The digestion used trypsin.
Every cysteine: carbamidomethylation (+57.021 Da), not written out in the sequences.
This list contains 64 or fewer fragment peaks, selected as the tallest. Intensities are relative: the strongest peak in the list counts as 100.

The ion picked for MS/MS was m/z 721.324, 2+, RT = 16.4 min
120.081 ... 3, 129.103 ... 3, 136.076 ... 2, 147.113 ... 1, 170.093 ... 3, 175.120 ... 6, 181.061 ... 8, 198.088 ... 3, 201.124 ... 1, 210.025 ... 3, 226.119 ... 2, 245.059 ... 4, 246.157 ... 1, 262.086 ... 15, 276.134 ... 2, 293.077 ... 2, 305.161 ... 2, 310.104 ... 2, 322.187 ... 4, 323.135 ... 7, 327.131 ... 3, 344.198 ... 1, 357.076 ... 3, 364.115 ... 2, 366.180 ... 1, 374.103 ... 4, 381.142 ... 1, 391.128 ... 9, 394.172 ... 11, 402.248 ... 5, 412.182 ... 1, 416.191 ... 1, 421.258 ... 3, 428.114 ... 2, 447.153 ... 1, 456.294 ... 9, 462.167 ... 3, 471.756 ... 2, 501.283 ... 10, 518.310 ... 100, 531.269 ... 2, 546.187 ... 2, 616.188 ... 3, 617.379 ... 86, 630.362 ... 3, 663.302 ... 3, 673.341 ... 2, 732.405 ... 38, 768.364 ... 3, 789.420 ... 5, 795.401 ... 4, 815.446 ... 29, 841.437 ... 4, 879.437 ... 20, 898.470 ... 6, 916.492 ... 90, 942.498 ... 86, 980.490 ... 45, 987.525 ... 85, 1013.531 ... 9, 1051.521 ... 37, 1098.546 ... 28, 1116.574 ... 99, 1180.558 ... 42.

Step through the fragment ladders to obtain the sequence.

The neutral mass calculated from the precursor m/z 721.324 and charge 2+ is 1440.633 Da.

y series, C-terminal residue first, counted from water plus a proton (19.018):
y1 175.120: +156.102 = R
y2 322.187: +147.067 = F
y3 421.258: +99.071 = V
y4 518.310: +97.052 = P
y5 617.379: +99.069 = V
y6 732.405: +115.026 = D
y7 879.437: +147.032 = M(+15.99)
y8 980.490: +101.053 = T
y9 1051.521: +71.031 = A
y10 1180.558: +129.037 = E
From the final y ion to the full peptide (MH+): 261.08 = a mass that would fit C(+57.02) + T, or M(+15.99) + N

Starting from a proton (1.007), the b series reads from the N-terminus:
b2 262.086: +261.079 = a mass that would fit C(+57.02) + T, or M(+15.99) + N
b3 391.128: +129.042 = E
b4 462.167: +71.039 = A

Partial sequence: [gap 261.079]EATM(ox)DVPVFR.

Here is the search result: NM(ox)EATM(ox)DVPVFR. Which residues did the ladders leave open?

261.079 = NM(ox) (calculated 261.078)
The whole peptide comes to 1440.638 Da, against 1440.633 measured.

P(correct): 99%
What each peak is:
y1+ 175.120
y2+ 322.187
y3+ 421.258
y4+ 518.310
y5+ 617.379
y6+ 732.405
y7+ 879.437
y8+ 980.490
y9+ 1051.521
y10+ 1180.558
b2+ 262.086
b3+ 391.128
b4+ 462.167
y2-NH3+ 305.161
y4-NH3+ 501.283
y7-CH4SO+ 815.446
y8-CH4SO+ 916.492
y9-CH4SO+ 987.525
y10-CH4SO+ 1116.574
b2-CH4SO+ 198.088
b2-NH3+ 245.059
b3-CH4SO+ 327.131
b3-NH3+ 374.103
b5-NH3+ 546.187
PVF internal 344.198
TM(ox)D internal 364.115
Imm-F 120.081